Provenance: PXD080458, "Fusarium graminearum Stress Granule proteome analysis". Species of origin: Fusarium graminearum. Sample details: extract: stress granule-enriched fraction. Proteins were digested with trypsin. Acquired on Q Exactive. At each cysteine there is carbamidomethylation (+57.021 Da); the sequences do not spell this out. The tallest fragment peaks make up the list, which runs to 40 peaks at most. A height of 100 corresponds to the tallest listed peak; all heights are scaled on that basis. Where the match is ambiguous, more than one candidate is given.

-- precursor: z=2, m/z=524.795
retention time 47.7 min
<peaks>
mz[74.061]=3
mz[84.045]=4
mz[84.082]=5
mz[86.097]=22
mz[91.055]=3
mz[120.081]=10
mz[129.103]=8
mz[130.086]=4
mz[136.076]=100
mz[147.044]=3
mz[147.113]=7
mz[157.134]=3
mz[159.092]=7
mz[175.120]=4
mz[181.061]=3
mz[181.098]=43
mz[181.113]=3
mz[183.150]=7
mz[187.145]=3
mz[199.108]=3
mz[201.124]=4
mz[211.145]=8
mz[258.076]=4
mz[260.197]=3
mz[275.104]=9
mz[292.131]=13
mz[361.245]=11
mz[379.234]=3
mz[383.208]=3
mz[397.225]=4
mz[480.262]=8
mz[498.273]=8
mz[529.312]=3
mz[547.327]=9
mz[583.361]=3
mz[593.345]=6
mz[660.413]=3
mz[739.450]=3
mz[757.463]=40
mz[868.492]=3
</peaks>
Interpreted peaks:
  74.061 imm T
  84.045 imm Q-NH3
  84.082 imm K-NH3
  86.097 imm L/I
  129.103 y1-H2O
  130.086 y1-NH3
  136.076 imm Y
  147.113 y1
  159.092 imm W
  183.150 internal PL-CO
  211.145 internal PL
  260.197 y2
  275.104 b2-NH3
  292.131 b2
  361.245 y3
  379.234 y6(2+)
  397.225 internal PLW
  498.273 internal PLWT
  529.312 y4-H2O
  547.327 y4
  660.413 y5
  739.450 y6-H2O
  757.463 y6
  868.492 y7-NH3
Sequence: YQPLWTLK - 99%
PTMs: none; Explained intensity: 73%; Cleavages seen: 6 of 7; Protein's organism: Gibberella zeae; Measured neutral mass: 1047.575 Da; Residues the ladder does not order: Y1-Q2